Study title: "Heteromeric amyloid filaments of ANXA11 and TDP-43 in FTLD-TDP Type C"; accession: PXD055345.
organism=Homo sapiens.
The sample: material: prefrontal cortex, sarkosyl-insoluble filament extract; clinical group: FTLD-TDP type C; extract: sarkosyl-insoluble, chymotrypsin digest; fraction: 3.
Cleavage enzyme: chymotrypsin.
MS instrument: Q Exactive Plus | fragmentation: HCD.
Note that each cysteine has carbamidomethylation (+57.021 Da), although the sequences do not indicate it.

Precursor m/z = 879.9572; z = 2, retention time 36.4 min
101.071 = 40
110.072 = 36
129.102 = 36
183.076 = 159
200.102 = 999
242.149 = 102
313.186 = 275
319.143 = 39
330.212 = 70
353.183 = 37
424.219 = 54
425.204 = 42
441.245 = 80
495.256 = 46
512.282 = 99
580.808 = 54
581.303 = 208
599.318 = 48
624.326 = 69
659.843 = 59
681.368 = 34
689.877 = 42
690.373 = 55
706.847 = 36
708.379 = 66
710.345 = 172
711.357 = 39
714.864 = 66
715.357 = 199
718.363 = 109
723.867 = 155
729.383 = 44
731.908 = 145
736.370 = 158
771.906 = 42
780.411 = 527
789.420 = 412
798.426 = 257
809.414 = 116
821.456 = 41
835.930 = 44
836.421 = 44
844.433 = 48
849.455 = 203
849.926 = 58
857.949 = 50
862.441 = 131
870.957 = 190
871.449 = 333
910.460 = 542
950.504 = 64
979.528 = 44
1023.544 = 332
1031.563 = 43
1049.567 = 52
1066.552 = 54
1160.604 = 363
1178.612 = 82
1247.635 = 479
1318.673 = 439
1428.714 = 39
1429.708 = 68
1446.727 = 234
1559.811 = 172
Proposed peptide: AQIQASHITVERKDY - near certain
Mods: none | Molecular formula: C76H123N23O25 | Theoretical neutral mass: 1757.9060 Da | Mass error: -3.5 ppm | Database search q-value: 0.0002 | Source protein: Neurofilament medium polypeptide (NEFM, P07197) | Residues: 247-261 | Taxon: Homo sapiens | Precursor neutral mass: 1757.900 Da | Residues the ladder does not order: none
Marked peaks: 425.204 = y3+, 581.303 = y4+, 710.345 = y5+, 809.414 = y6+, 910.460 = y7+, 1023.544 = y8+, 1160.604 = y9+, 580.808 = y9++, 1247.635 = y10+, 624.326 = y10++, 1318.673 = y11+, 659.843 = y11++, 1446.727 = y12+, 723.867 = y12++, 1559.811 = y13+, 780.411 = y13++, 844.433 = y14++, 200.102 = b2+, 313.186 = b3+, 441.245 = b4+, 512.282 = b5+, 599.318 = b6+, 736.370 = b7+, 849.455 = b8+, 950.504 = b9+, 1049.567 = b10+, 1178.612 = b11+, 731.908 = b13++, 789.420 = b14++, 1428.714 = y12-H2O+, 1429.708 = y12-NH3+, 714.864 = y12-H2O++, 715.357 = y12-NH3++, 835.930 = y14-NH3++, 183.076 = b2-NH3+, 424.219 = b4-NH3+, 495.256 = b5-NH3+, 718.363 = b7-H2O+, 1031.563 = b10-H2O+, 708.379 = a7+, 821.456 = a8+, 870.957 = precursor-H2O++, 871.449 = precursor-NH3++, 242.149 = int(QI), 101.071 = imm. Q, 110.072 = imm. H